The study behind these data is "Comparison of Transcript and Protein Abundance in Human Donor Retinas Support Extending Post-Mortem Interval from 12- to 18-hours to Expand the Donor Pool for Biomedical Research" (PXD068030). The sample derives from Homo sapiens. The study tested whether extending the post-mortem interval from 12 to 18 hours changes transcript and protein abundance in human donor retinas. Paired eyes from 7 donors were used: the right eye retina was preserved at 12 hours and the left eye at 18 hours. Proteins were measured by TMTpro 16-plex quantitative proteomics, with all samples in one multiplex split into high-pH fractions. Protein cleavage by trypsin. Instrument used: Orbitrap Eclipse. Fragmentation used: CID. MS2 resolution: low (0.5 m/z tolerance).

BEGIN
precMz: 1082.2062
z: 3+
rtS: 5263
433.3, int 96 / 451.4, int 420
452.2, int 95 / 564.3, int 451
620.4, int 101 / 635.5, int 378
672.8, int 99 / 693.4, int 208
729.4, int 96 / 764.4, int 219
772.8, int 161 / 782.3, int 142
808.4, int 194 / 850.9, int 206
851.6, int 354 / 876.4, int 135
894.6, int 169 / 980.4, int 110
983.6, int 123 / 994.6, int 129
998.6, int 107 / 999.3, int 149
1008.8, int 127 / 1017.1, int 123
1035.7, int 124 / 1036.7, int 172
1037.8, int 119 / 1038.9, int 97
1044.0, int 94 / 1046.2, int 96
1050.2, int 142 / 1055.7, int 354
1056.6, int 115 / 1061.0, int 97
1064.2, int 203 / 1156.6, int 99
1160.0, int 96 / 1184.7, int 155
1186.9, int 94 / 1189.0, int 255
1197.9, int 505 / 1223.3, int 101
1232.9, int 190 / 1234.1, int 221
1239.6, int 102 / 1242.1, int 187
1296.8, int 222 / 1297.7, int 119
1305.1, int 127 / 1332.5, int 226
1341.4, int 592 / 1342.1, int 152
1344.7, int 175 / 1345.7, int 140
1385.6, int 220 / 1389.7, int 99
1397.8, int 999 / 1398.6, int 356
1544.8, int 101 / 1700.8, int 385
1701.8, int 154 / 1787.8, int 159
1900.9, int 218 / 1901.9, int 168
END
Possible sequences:
- [TMTpro]-QFLDC[Carbamidomethyl]STTQSDLSLC[Carbamidomethyl]EGFSEALK[TMTpro] - confident, 99%
Mods: a TMTpro tag on the N-terminus, carbamidomethylation on C5, carbamidomethylation on C15 and a TMTpro tag on K23
Chemical formula: C127[13C]14H224N30[15N]4O48S2
Theoretical neutral mass: 3243.5925 Da
Mass error: +1.3 ppm
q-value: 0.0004
Source protein: Coiled-coil-helix-coiled-coil-helix domain-containing protein 10, mitochondrial (CHCHD10, Q8WYQ3)
Location: 108-130
Observed mass: 3243.597 Da
Peak labels: y1 at 451.4, y2 at 564.3, y3 at 635.5, y4 at 764.4, y5 at 851.6, y6 at 998.6, y7 at 1055.7, y8 at 1184.7, y9 at 1344.7, y10(2+) at 729.4, y11 at 1544.8, y11(2+) at 772.8, y15(2+) at 994.6, b1 at 433.3, b3 at 693.4, b4 at 808.4, b7 at 1156.6, b9 at 1385.6, b12 at 1700.8, b12(2+) at 850.9, b13 at 1787.8, b13(2+) at 894.6, b14 at 1900.9, b18(2+) at 1197.9, b21(2+) at 1341.4, b22(2+) at 1397.8, b8-H2O at 1239.6, b20-H2O(2+) at 1296.8, y1 iso1 at 452.2, y7 iso1 at 1056.6, y9 iso1 at 1345.7, b12 iso1 at 1701.8, b14 iso1 at 1901.9